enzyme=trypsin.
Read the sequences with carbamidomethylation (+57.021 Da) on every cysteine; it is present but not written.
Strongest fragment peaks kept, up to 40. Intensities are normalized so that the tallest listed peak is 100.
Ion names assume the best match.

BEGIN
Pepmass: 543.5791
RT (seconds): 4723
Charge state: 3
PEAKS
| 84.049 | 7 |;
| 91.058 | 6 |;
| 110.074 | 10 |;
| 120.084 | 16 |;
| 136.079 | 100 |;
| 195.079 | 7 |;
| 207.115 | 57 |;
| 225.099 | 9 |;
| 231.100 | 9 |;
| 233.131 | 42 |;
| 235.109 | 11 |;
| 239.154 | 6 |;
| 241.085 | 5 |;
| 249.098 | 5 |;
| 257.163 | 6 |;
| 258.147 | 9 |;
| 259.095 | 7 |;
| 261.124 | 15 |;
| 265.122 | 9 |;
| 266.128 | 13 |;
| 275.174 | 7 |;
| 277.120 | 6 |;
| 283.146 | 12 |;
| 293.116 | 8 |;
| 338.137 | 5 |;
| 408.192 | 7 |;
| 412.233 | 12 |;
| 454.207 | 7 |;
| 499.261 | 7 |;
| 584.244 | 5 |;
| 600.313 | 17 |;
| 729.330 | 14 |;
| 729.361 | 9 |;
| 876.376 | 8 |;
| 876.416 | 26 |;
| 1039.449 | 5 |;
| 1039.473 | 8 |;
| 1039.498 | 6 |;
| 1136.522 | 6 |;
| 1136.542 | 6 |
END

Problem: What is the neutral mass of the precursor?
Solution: 1627.715 Da, which is the difference m/z − 1.00728 multiplied by 3.

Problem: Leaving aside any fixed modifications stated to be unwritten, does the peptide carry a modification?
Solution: No reportable modification.

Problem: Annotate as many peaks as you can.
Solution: imm. H (110.074) | imm. F (120.084) | a2 (207.115) | b2 (235.109) | y2-H2O (257.163) | y2-NH3 (258.147) | y2 (275.174) | int PYF (408.192) | y3 (412.233) | int TSHQ (454.207) | y4 (499.261) | y5 (600.313) | y6 (729.361) | y7 (876.416) | y8 (1039.473) | y9 (1136.542)

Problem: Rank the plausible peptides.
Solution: AYEEPYFETSHQK
Confidence: 0.99

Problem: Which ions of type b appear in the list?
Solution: b2.

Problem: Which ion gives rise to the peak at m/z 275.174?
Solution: Peak at m/z 275.174, assigned y2: the last 2 residues (QK), charge 1+.

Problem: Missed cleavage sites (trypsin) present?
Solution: The peptide contains none.

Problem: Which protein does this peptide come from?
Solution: Insulinase family protein (HG562_03620, A0AAE7TSN3, Helicobacter pylori), residues 233 to 245; it is shared, with other genes numbering 4.